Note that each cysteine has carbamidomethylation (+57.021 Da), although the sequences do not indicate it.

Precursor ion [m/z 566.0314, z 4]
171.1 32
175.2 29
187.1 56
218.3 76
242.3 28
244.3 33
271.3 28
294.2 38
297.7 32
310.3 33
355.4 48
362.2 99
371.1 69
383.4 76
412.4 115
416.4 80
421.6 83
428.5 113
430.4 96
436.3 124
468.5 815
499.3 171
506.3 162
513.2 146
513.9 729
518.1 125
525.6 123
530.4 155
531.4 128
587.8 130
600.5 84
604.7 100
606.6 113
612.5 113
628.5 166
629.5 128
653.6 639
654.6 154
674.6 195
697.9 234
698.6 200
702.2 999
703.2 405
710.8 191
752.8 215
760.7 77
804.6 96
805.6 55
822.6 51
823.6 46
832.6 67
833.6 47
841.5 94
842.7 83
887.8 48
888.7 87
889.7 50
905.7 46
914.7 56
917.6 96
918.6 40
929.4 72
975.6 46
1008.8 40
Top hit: (+42.01)-KASGDKETPPAEGEGHEAPIAK
Match confidence: more likely than not
Observed mass: 2260.096 Da
Explained peaks: 218.3: y2 +AK; 428.5: y4 +PI; 499.3: y5 +A; 628.5: y6 +E; 383.4: y7^2+ +H; 822.6: y8 +G; 1008.8: y10 +GE; 653.6: y13^2+ +PAE; 436.3: y13^3+; 702.2: y14^2+ +P; 468.5: y14^3+; 752.8: y15^2+ +T; 587.8: y17^3+ +KE; 697.9: y21^3+; 171.1: b1 +(+42.01)-K; 242.3: b2 +A; 917.6: b18^2+; 804.6: y8-H2O; 841.5: b8-H2O

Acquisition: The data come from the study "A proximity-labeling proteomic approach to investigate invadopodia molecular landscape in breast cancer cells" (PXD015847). The sample comes from Homo sapiens. Sample details: strain: MDA-MB-231; material: cells; extract: avidin pulldown of biotinylated proteins. Protease used: trypsin. Data were collected on LTQ Orbitrap Velos. The fragment scans are low resolution (about ±0.5 m/z).